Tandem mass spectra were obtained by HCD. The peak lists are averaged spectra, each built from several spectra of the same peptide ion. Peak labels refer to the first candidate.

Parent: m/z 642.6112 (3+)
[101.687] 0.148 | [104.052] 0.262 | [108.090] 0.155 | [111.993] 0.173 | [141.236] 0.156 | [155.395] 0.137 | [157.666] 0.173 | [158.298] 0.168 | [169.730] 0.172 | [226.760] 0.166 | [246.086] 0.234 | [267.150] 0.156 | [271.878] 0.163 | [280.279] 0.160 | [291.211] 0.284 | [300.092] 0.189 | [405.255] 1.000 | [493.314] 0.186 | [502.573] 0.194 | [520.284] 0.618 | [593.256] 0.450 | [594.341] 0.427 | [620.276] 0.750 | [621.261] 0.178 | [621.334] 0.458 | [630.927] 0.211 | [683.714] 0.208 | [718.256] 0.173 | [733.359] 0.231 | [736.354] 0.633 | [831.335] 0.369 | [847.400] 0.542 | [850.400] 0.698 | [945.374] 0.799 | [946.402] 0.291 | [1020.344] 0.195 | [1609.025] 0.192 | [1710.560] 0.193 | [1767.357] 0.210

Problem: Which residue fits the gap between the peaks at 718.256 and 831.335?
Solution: A difference of 113.079 is observed; it matches leucine or isoleucine (L/I), residue mass 113.084.

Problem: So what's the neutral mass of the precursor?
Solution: M = (m/z − 1.00728) × 3 = 1924.812 Da.

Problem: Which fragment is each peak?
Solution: 291.211 y1 | 405.255 y2 | 520.284 y3 | 621.334 y4 | 736.354 y5 | 850.400 y6 | 718.256 b4 | 831.335 b5 | 945.374 b6 | 620.276 b4-H3PO4 | 733.359 b5-H3PO4 | 847.400 b6-H3PO4 | 246.086 internal-NM | 104.052 imm. M

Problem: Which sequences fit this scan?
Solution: [iTRAQ4plex]-YNS[Phospho]ELNMNDTDNK[iTRAQ4plex]
Match confidence: 0.99
Lower-ranked matches: none in contention

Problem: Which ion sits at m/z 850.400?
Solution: Peak m/z 850.400 -> y6: the last 6 residues (NDTDNK), charge 1+.